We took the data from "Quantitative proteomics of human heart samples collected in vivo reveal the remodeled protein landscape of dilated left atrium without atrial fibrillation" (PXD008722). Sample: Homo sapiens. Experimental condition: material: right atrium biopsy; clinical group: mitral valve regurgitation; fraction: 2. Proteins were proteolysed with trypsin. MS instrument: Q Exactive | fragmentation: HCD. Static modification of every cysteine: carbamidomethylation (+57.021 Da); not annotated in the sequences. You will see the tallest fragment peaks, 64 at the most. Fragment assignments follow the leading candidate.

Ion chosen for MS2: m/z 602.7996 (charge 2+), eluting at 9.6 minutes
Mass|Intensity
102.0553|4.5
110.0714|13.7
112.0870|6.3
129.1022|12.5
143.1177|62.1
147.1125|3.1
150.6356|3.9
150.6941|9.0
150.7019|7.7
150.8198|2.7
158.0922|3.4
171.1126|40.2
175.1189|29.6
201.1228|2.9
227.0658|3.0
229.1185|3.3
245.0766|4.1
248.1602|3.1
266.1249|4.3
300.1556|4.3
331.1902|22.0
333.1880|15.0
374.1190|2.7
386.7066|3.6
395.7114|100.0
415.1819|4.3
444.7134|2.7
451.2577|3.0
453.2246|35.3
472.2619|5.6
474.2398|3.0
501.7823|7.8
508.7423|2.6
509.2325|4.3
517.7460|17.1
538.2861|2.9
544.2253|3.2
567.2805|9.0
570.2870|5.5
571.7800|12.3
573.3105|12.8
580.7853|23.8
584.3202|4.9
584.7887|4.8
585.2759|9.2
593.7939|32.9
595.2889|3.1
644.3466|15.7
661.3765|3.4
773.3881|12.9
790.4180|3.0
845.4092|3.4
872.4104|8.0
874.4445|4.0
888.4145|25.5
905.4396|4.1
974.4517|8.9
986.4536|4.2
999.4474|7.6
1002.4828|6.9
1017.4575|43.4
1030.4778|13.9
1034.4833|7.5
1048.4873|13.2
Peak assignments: 175.1189 [y1+ +R], 333.1880 [y3+ +GT], 661.3765 [y6+ +ATR], 331.1902 [y6++], 790.4180 [y7+ +E], 395.7114 [y7++], 905.4396 [y8+ +D], 453.2246 [y8++], 1034.4833 [y9+ +E], 517.7460 [y9++], 567.2805 [y10++ +V], 171.1126 [b2+ +AV], 300.1556 [b3+ +E], 415.1819 [b4+ +D], 544.2253 [b5+ +E], 872.4104 [b8+ +ATR], 1030.4778 [b10+ +GT], 158.0922 [y1-NH3+], 472.2619 [y4-NH3+], 573.3105 [y5-NH3+], 644.3466 [y6-NH3+], 773.3881 [y7-NH3+], 386.7066 [y7-H2O++], 888.4145 [y8-NH3+], 444.7134 [y8-NH3++], 1017.4575 [y9-NH3+], 508.7423 [y9-H2O++], 509.2325 [y9-NH3++], 143.1177 [a2+], 1002.4828 [a10+], 593.7939 [p-H2O++], 201.1228 [int. VE-CO], 227.0658 [int. ED-H2O], 229.1185 [int. VE], 245.0766 [int. ED], 374.1190 [int. EDE], 102.0553 [immonium E], 112.0870 [immonium R-NH3]
Call: AVEDEATRGTR - 0.99
Mods: none | Monoisotopic mass: 1203.5844 Da | Error: +0.2 ppm | Explained intensity: 76% | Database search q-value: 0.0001 | Organism: Homo sapiens | Order taken from the database: A6-R8, G9-T10